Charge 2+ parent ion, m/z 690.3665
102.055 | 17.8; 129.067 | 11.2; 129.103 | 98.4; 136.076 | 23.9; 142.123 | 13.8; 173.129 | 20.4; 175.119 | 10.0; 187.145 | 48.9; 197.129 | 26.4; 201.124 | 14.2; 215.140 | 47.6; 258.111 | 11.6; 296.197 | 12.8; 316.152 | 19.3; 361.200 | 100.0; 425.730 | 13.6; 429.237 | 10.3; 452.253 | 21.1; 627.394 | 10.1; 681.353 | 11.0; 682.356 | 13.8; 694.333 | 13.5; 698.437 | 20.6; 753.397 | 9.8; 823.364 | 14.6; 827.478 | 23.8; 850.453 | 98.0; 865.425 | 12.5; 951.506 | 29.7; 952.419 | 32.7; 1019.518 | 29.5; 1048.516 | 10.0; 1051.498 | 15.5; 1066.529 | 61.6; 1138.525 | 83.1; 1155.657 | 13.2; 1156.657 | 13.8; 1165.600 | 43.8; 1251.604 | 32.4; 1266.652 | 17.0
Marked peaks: 452.253 = y4, 682.356 = y6 +MV, 753.397 = y7 +A, 850.453 = y8 +P, 425.730 = y8²⁺, 951.506 = y9 +T, 1066.529 = y10 +D, 1165.600 = y11 +V, 1266.652 = y12 +T, 215.140 = b2 +IT, 429.237 = b4 +VD, 129.103 = y1-H2O, 1048.516 = y10-H2O, 197.129 = b2-H2O, 296.197 = b3-H2O, 187.145 = a2, 681.353 = prec-H2O²⁺, 173.129 = TV-CO internal, 201.124 = TV internal, 316.152 = TVD internal
Candidate peptides: {"ITVDTPAMVSAFK": "very strong"}
Elemental formula: C62H102N14O19S; Monoisotopic mass: 1378.7166 Da; Mass error: +1.3 ppm; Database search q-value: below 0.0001; Species: Acididesulfobacillus acetoxydans; Observed mass: 1378.718 Da; Order not fixed by the main ion series: M8-V9, S10-K13
Another precursor seems to contribute: AGEAPRPDAYSENELSGAIEAAVRPGK (4+, m/z 689.60): 129.067 = b2, 258.111 = b3, 627.394 = y6, 698.437 = y7, 827.478 = y8, 865.425 = b9, 1155.657 = y12

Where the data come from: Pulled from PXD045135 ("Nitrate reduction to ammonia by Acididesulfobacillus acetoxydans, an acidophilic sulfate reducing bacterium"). This sample is of Acididesulfobacillus acetoxydans origin. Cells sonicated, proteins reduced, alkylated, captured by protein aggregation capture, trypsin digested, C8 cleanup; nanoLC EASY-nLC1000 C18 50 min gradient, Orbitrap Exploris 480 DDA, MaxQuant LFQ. Sample conditions: strain: DSM 29876; material: cells; medium: anoxic basal medium with glycerol and yeast extract; time: mid-exponential phase; treatment: nitrate as electron acceptor (20 mM nitrate). Proteins were subjected to digestion with trypsin. Setup: Orbitrap Exploris 480, HCD.